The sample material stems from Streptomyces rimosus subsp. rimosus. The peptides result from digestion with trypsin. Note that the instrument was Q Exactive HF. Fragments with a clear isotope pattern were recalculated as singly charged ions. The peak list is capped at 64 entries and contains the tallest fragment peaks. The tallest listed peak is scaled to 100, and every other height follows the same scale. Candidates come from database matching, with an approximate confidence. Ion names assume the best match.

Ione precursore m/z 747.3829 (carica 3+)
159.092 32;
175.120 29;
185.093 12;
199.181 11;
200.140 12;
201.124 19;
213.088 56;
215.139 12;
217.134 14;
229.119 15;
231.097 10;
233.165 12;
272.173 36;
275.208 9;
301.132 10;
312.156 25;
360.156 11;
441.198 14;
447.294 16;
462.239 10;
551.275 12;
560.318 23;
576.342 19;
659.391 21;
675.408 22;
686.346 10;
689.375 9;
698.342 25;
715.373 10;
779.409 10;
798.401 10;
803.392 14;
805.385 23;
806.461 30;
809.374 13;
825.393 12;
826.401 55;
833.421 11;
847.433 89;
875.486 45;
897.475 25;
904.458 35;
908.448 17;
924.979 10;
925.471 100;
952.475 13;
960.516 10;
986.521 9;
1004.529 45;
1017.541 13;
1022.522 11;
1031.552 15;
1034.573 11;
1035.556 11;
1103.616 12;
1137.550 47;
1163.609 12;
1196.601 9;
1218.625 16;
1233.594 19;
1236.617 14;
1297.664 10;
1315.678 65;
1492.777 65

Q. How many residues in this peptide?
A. The peptide has 19 residues.

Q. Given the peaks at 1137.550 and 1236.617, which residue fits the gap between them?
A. Observed difference: 99.067. Matching residue: valine (V). Residue mass: 99.068.

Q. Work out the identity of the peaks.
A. 159.09 imm W, 185.09 int. PD-28, 200.14 int. AK, 201.12 int. VE-28, 213.09 int. PD, 229.12 int. VE, 231.10 int. ET, 275.21 y2, 301.13 b2, 312.16 int. VPD, 441.20 int. PDVE, 447.29 y4, 551.28 b4, 576.34 y5, 675.41 y6, 698.34 b5, 809.37 b6-17, 826.40 b6, 875.49 y8, 897.48 a7, 908.45 b7-17, 925.47 b7, 986.52 y9-18, 1004.53 y9, 1022.52 b8, 1137.55 b9, 1218.63 y11, 1236.62 b10, 1297.66 y12-18, 1315.68 y12

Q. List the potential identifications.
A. WNIHFQVPDVEEAVETAKK
Conf.: 99%
Runners-up: nothing close

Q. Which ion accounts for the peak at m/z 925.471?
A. m/z: 925.471 | Ion: b7 | Description: the first 7 residues (WNIHFQV), charge 1+